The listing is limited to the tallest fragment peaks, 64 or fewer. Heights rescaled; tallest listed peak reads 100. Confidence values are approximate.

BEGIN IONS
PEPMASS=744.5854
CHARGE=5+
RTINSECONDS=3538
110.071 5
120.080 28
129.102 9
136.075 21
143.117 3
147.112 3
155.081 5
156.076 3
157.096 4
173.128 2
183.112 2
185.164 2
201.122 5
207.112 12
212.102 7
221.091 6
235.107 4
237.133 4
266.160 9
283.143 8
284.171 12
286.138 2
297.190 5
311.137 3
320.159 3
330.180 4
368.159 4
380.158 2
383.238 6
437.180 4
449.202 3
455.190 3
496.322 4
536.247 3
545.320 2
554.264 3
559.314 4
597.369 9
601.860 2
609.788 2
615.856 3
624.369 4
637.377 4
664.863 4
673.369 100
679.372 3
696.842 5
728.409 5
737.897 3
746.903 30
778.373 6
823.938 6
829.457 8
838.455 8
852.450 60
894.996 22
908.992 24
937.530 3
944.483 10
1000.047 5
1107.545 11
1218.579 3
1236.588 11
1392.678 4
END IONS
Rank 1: AGPFRRLGVYIDFPGGILSFYGVEYDTMTLVHK
How sure: confident, 99%
Theoretical neutral mass: 3717.9018 Da | Mass error: -3.0 ppm | Explained intensity: 87% | Cleavages seen: 19 of 32 | From protein: Tripartite motif-containing protein 16 (TRIM16, O95361) | Measured neutral mass: 3717.891 Da
Interpreted peaks: 110.071 is imm(H), 120.080 is imm(F), 129.102 is y1-H2O, 136.075 is imm(Y), 147.112 is y1, 155.081 is int(GP), 157.096 is int(GV), 173.128 is int(LS-CO), 183.112 is int(LS-H2O), 201.122 is int(LS), 207.112 is int(SF-CO), 212.102 is int(PGG), 221.091 is int(YG), 235.107 is int(SF), 237.133 is int(VH), 266.160 is y2-H2O, 283.143 is int(FY-CO), 284.171 is y2, 286.138 is int(GVE), 311.137 is int(FY), 320.159 is int(GVY), 368.159 is int(FYG), 383.238 is y3, 449.202 is int(YGVE), 455.190 is int(SFYG), 496.322 is y4, 559.314 is b10++, 597.369 is y5, 609.788 is y10-H2O++, 615.856 is b11++, 664.863 is b12-NH3++, 673.369 is b12++, 696.842 is y12++, 728.409 is y6, 737.897 is b13-H2O++, 746.903 is b13++, 778.373 is y13++, 823.938 is b15++, 829.457 is y7, 852.450 is b16++, 908.992 is b17++, 937.530 is b9-NH3, 944.483 is y8, 1000.047 is b19-H2O++, 1107.545 is y9, 1218.579 is y10-H2O, 1236.588 is y10, 1392.678 is y12

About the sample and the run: Biological source: Homo sapiens. enzyme=trypsin. Peptides were fragmented with HCD.